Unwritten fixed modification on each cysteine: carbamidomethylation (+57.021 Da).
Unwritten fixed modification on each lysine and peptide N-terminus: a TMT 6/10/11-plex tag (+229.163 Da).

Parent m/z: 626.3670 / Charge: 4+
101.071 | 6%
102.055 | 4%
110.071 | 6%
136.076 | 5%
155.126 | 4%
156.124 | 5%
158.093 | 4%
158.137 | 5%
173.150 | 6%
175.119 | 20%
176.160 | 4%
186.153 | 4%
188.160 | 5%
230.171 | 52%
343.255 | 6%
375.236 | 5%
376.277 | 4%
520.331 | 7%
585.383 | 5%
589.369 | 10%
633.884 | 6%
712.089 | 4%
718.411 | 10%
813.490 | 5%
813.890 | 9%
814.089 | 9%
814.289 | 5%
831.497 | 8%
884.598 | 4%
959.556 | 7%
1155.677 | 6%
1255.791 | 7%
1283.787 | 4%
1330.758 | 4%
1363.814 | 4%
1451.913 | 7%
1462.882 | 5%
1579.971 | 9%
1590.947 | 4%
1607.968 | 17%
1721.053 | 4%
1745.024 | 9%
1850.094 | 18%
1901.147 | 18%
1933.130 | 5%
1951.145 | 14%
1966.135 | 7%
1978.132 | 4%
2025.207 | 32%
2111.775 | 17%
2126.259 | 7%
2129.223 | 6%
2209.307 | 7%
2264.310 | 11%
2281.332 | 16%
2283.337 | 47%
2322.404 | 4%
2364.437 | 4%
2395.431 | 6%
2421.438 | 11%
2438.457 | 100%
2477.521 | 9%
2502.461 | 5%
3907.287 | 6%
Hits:
  M(ox)TLKNREPVQLETLSIR, near certain
Modifications: oxidation on M1
Molecular formula: C103[13C]8H194N28[15N]2O32S
Precursor mass error: -0.7 ppm
Bonds covered: 9 of 16
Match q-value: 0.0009
Order not fixed by the main ion series: L3-E7, P8-V9, T13-L14, S15-I16
Ions assigned:
101.071 | 6% <Q immonium>
102.055 | 4% <E immonium>
110.071 | 6% <none>
136.076 | 5% <none>
155.126 | 4% <none>
156.124 | 5% <none>
158.093 | 4% <y1-NH3>
158.137 | 5% <none>
173.150 | 6% <none>
175.119 | 20% <y1>
176.160 | 4% <none>
186.153 | 4% <none>
188.160 | 5% <none>
230.171 | 52% <whole tag>
343.255 | 6% <none>
375.236 | 5% <y3>
376.277 | 4% <none>
520.331 | 7% <none>
585.383 | 5% <none>
589.369 | 10% <y5>
633.884 | 6% <none>
712.089 | 4% <none>
718.411 | 10% <y6>
813.490 | 5% <y7-H2O>
813.890 | 9% <none>
814.089 | 9% <none>
814.289 | 5% <none>
831.497 | 8% <y7>
884.598 | 4% <b4-CH4SO>
959.556 | 7% <y8>
1155.677 | 6% <y10>
1255.791 | 7% <none>
1283.787 | 4% <b7-CH4SO>
1330.758 | 4% <b7-NH3>
1363.814 | 4% <none>
1451.913 | 7% <none>
1462.882 | 5% <none>
1579.971 | 9% <none>
1590.947 | 4% <none>
1607.968 | 17% <b10-CH4SO>
1721.053 | 4% <b11-CH4SO>
1745.024 | 9% <none>
1850.094 | 18% <b12-CH4SO>
1901.147 | 18% <none>
1933.130 | 5% <none>
1951.145 | 14% <b13-CH4SO>
1966.135 | 7% <none>
1978.132 | 4% <none>
2025.207 | 32% <y15>
2111.775 | 17% <none>
2126.259 | 7% <y16>
2129.223 | 6% <none>
2209.307 | 7% <none>
2264.310 | 11% <none>
2281.332 | 16% <none>
2283.337 | 47% <none>
2322.404 | 4% <none>
2364.437 | 4% <none>
2395.431 | 6% <none>
2421.438 | 11% <none>
2438.457 | 100% <none>
2477.521 | 9% <none>
2502.461 | 5% <prec>
3907.287 | 6% <none>

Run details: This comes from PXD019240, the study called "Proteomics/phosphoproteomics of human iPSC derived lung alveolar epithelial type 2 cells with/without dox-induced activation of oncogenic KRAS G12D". This sample is of Homo sapiens origin. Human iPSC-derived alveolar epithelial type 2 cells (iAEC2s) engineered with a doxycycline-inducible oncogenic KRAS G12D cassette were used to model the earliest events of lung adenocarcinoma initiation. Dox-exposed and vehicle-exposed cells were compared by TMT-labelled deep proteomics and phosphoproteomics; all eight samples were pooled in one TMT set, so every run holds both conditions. Conditions of this sample: strain: iPSC line with NKX2-1 GFP and SFTPC tdTomato reporters; material: iPSC-derived alveolar epithelial type 2 cells; genotype: doxycycline-inducible KRAS G12D in AAVS1; extract: whole proteome; tmt mix: doxycycline vs vehicle. Protein digestion was performed with trypsin. Instrument | Q Exactive HF-X. Fragments with a clear isotope pattern were recalculated as singly charged ions.